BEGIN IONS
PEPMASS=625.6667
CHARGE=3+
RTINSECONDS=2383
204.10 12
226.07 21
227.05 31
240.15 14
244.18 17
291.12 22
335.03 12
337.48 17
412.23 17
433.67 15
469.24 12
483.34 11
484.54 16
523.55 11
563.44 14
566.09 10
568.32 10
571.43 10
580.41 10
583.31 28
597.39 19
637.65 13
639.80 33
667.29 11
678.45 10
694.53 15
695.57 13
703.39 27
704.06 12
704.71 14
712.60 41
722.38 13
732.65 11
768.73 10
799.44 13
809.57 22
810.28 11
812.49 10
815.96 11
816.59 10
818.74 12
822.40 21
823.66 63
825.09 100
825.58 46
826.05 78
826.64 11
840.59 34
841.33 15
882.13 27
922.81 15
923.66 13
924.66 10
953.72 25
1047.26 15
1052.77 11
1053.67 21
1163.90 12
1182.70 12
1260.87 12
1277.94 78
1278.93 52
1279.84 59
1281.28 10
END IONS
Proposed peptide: IINEKPQVIQEYESGK - toss-up, 50%; LINEKPQVIQEYESGK - toss-up, 50%
The sequence fits with Ile and with Leu.
Precursor neutral mass: 1873.978 Da
Peak annotations for the first candidate: {"y5": 583.31, "y11^2+": 639.80, "y6-H2O or y12-H2O^2+": 694.53, "y6": 712.60, "b7": 823.66, "y14^2+": 825.09, "y7": 840.59, "b8": 922.81, "y8": 953.72, "y9": 1052.77, "b10": 1163.90, "y11": 1277.94, "y11 13C": 1278.93}

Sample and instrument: Sample: Arabidopsis thaliana. Recorded for this sample: genotype: DCS4 overexpression (Flag tag); treatment: immunoprecipitation bait DCS4 (Flag tag). Cleavage enzyme: trypsin. Run on Orbitrap Fusion, fragmented with HCD. Low-resolution MS/MS; allow 0.5 m/z on fragment masses.